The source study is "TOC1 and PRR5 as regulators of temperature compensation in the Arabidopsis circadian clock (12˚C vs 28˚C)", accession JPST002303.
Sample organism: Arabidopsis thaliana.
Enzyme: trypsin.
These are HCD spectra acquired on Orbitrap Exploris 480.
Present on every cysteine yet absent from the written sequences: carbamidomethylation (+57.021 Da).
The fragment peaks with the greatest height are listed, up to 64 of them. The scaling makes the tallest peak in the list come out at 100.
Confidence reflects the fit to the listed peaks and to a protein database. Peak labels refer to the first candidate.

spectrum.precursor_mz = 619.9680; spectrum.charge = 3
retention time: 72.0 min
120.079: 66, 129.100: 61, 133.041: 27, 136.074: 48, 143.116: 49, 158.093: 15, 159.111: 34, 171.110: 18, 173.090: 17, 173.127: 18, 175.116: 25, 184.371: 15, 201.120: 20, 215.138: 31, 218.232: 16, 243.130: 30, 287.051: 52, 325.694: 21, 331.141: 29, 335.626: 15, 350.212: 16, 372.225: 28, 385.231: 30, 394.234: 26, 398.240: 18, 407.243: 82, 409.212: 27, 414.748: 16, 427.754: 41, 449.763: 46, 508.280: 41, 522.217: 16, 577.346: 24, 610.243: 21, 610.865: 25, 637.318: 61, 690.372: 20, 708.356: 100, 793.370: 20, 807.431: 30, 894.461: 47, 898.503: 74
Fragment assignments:
y1+ 175.116
y3+ 409.212
y4+ 508.280
y5+ 637.318
y6+ 708.356
y7+ 807.431
y8+ 894.461
b2+ 171.110
b3+ 331.141
y1-NH3+ 158.093
a2+ 143.116
imm. F 120.079
imm. C(cam) 133.041
Peptide call: AVCMISNSTSVAEVFSR (confidence 99%)
Modified residues: only the fixed ones
Molecular formula: C77H128N22O27S2
Calculated monoisotopic mass: 1856.8761 Da
Error: +3.3 ppm
Share of listed intensity explained: 38%
Order not shown by the fragments: A1-V2, M4-T9, F15-S16